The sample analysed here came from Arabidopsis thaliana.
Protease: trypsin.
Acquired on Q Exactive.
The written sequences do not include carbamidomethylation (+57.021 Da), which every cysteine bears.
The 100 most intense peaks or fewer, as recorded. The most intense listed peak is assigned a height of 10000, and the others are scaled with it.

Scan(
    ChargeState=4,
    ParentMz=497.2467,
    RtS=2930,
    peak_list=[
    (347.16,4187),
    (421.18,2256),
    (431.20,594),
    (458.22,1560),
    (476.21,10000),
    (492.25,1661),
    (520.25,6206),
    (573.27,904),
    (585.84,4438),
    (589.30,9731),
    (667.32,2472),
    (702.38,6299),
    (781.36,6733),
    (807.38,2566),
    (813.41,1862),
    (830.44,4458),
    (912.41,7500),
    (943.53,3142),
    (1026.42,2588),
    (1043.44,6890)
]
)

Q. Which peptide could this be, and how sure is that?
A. AHPDVFNMMLQILEDGR
Est. probability: 99%

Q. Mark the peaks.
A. 476.21 y4; 589.30 y5 +L; 702.38 y6 +I; 830.44 y7 +Q; 943.53 y8 +L; 421.18 b4; 520.25 b5 +V; 667.32 b6 +F; 781.36 b7 +N; 912.41 b8 +M; 1043.44 b9 +M; 813.41 y7-NH3; 1026.42 b9-NH3

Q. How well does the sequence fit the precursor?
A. m/z (calc) = 497.2448; error = +3.9 ppm.

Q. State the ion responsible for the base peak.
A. You are looking at y4 at m/z 476.21, which corresponds to the last 4 residues (EDGR), charge 1+.